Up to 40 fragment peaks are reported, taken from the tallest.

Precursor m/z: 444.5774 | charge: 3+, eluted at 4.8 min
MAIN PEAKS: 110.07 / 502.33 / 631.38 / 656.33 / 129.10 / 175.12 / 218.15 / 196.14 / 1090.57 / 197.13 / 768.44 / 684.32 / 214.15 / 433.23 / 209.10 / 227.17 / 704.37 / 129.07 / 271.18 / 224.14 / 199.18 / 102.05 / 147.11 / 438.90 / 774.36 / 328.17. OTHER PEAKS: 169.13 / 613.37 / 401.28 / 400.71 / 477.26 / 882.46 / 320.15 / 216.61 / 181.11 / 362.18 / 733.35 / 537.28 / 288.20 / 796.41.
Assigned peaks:
y1: 175.12
y2: 288.20
y4: 502.33
y5: 631.38
y6: 768.44
y8²⁺: 477.26
y9: 1090.57
y2-NH3: 271.18
y5-H2O: 613.37
y9-NH3²⁺: 537.28
b2-H2O: 224.14
b3-NH3: 362.18
b6-NH3: 684.32
a2: 214.15
parent-NH3³⁺: 438.90
int. HA-CO: 181.11
int. LL-CO: 199.18
int. HA: 209.10
int. LL: 227.17
immonium E: 102.05
immonium H: 110.07
Rank 1: QIHANHETLLR
Certainty: very strong
Mods: none | Formula: C57H94N20O17 | Calculated monoisotopic mass: 1330.7106 Da | Precursor error: -0.2 ppm | Intensity explained: 60% | Bonds covered: 7 of 10 | Residues the ladder does not order: Q1-I2, A4-N5, T8-L9

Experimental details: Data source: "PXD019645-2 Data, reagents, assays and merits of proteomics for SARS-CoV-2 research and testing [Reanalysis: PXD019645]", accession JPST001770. Digested with trypsin. Data acquired on Orbitrap Fusion Lumos.